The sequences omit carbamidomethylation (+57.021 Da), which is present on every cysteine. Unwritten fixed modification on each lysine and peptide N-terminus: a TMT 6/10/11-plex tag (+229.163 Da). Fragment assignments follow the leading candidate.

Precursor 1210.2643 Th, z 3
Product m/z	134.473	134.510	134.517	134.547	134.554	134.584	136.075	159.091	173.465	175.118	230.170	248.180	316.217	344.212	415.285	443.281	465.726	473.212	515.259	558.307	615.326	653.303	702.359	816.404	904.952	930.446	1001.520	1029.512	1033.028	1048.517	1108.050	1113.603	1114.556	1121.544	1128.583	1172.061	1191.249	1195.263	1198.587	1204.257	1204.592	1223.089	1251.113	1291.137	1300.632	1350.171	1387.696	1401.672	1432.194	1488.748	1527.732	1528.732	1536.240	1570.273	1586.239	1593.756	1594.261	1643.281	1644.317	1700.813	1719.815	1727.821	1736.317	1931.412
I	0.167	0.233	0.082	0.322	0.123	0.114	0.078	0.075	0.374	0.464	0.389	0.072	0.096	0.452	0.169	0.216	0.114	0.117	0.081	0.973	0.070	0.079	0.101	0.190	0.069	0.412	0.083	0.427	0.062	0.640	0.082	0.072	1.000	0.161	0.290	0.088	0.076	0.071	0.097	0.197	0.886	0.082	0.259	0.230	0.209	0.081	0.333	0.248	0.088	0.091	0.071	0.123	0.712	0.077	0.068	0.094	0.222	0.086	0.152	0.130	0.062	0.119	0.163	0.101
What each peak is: 175.118 is y1+; 653.303 is y4+; 1048.517 is y8+; 1387.696 is y11+; 1033.028 is y17++; 1114.556 is y18++; 1172.061 is y19++; 1251.113 is y21++; 1300.632 is y22++; 1350.171 is y23++; 1536.240 is y27++; 1593.756 is y28++; 1643.281 is y29++; 344.212 is b1+; 443.281 is b2+; 558.307 is b3+; 615.326 is b4+; 702.359 is b5+; 816.404 is b6+; 930.446 is b7+; 1029.512 is b8+; 1128.583 is b9+; 1401.672 is b12+; 1121.544 is b19++; 1291.137 is b22++; 1432.194 is b25++; 1488.748 is b26++; 1570.273 is b27++; 1727.821 is b29++; 473.212 is y3-NH3+; 1527.732 is y27-NH3++; 316.217 is a1+; 415.285 is a2+; 1001.520 is a8+; 1204.257 is parent-H2O+++; 1204.592 is parent-NH3+++; 136.075 is immonium Y; 159.091 is immonium W; 230.170 is cleaved tag; 1594.261 is y28++ isotope
Assignment: NVDGSNNVVGTDYSSLFSRPLEPANIYWER
Confidence: secure
Modified residues: only the fixed ones
Error: -2.4 ppm
Matched intensity: 78%
Cleavages seen: 18 of 29
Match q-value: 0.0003
Source protein: Uncharacterized protein (CTHT_0058120, G0SCR1)
Protein positions: 561-590
Observed mass: 3627.771 Da
Stretches of unproven order: G10-T11, S14-R19, P20-E22, P23-N25, W28-E29

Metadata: The sample is from Thermochaetoides thermophila. The sample: strain: CGMCC 3.17990; material: mycelium; medium: CCM medium; time: 3 days growth; temperature: 30, 50 and 55 °C mixed in one TMT set; fraction: 8. Enzyme used for proteolysis: trypsin. Tandem mass spectra were obtained on Q Exactive Plus by means of HCD fragmentation.